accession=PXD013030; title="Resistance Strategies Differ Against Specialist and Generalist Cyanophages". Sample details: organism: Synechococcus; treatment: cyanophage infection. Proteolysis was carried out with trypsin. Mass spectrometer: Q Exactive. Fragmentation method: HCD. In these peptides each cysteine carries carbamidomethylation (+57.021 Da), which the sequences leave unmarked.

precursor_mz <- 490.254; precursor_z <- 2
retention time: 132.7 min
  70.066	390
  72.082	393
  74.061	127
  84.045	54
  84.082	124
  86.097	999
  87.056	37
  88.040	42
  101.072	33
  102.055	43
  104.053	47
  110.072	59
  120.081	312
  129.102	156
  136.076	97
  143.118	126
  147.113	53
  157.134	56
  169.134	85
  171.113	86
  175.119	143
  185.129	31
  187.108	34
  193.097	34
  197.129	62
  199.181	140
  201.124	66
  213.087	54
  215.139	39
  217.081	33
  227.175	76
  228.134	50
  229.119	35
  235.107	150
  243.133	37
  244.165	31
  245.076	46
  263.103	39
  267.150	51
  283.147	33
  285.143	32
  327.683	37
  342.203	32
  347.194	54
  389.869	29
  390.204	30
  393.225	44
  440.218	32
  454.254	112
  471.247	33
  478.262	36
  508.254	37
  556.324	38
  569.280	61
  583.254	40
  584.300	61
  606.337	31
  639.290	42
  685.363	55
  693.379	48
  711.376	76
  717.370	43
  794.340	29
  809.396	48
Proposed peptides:
- VAGLMN(deam)AFR (60%)
Measured neutral mass: 978.493 Da
Explained peaks:
m/z 72.082: imm(V)
m/z 86.097: imm(L/I)
m/z 104.053: imm(M)
m/z 120.081: imm(F)
m/z 143.118: a2
m/z 171.113: b2
m/z 175.119: y1
m/z 228.134: b3
m/z 393.225: y3
m/z 454.254: b5-H2O
m/z 508.254: y4
m/z 569.280: b6-H2O
m/z 639.290: y5
m/z 809.396: y7